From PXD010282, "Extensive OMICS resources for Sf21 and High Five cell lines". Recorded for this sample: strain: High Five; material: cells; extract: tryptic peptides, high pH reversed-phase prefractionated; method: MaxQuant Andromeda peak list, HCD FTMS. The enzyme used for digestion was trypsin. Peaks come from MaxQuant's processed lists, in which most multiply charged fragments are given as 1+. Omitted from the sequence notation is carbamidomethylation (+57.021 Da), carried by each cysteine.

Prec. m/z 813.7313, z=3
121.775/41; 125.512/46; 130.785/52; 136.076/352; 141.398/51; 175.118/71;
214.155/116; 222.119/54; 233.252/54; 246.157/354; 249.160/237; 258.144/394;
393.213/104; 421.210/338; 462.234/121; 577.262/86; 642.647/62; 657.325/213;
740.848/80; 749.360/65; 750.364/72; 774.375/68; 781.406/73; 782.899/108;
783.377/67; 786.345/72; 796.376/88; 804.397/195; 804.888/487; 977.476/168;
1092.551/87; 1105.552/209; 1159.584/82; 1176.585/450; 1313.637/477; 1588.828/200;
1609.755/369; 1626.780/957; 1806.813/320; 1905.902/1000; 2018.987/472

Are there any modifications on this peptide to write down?
No.

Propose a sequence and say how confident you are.
- SGIYIVDNTYHAQSSLLDTDAR, probability 0.99

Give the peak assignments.
175.12 [y1 +R]; 246.16 [y2 +A]; 462.23 [y4 +TD]; 577.26 [y5 +D]; 977.48 [y9]; 1105.55 [y10 +Q]; 1176.59 [y11 +A]; 1313.64 [y12 +H]; 657.33 [y12++]; 1806.81 [y16]; 1905.90 [y17 +V]; 2018.99 [y18 +I]; 258.14 [b3 +SGI]; 421.21 [b4 +Y]; 393.21 [y7-H2O++]; 136.08 [imm Y]

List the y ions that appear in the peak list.
y1, y2, y4, y5, y9, y10, y11, y12, y16, y17 and y18.

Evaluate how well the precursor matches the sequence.
Calculation gives m/z 813.7311, hence an error of +0.3 ppm.